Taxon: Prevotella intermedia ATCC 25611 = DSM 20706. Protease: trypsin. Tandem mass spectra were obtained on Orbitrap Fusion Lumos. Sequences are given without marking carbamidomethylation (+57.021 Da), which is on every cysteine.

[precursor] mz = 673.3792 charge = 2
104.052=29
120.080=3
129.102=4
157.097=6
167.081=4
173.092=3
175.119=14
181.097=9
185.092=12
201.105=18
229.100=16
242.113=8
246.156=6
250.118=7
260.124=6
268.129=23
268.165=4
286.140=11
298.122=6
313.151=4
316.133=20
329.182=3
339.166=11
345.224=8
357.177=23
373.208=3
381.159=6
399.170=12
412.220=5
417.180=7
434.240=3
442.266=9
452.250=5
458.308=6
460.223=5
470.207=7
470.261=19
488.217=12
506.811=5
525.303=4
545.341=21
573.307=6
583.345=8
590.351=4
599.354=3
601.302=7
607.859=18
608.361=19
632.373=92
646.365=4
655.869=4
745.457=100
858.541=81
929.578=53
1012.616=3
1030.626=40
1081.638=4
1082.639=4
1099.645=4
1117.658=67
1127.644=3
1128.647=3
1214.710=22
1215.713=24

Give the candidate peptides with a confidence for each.
MPSTALLSSIVAR
Reliability: confident

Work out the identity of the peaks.
immonium M = 104.052, internal-PS-CO = 157.097, internal-PS-H2O = 167.081, internal-TA = 173.092, y1+ = 175.119, internal-PS = 185.092, a2+ = 201.105, b2+ = 229.100, internal-STA-H2O = 242.113, y2+ = 246.156, internal-STA = 260.124, internal-PST-H2O = 268.129, internal-PST = 286.140, b3-H2O+ = 298.122, b3+ = 316.133, y3+ = 345.224, internal-PSTA = 357.177, internal-STAL = 373.208, b4-H2O+ = 399.170, b4+ = 417.180, y4+ = 458.308, a5+ = 460.223, b5-H2O+ = 470.207, internal-PSTAL = 470.261, b5+ = 488.217, y10-H2O++ = 506.811, y5+ = 545.341, a6+ = 573.307, internal-PSTALL = 583.345, b6+ = 601.302, y12++ = 607.859, y12++ iso1 = 608.361, y6+ = 632.373, y7+ = 745.457, y8+ = 858.541, y9+ = 929.578, y10-H2O+ = 1012.616, y10+ = 1030.626, y11-H2O+ = 1099.645, y11+ = 1117.658, y12+ = 1214.710, y12+ iso1 = 1215.713

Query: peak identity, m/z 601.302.
The peak at m/z 601.302 comes from b6+, that is, the first 6 residues (MPSTAL), charge 1+.

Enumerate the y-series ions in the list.
y1, y2, y3, y4, y5, y6, y7, y8, y9, y10, y11 and y12.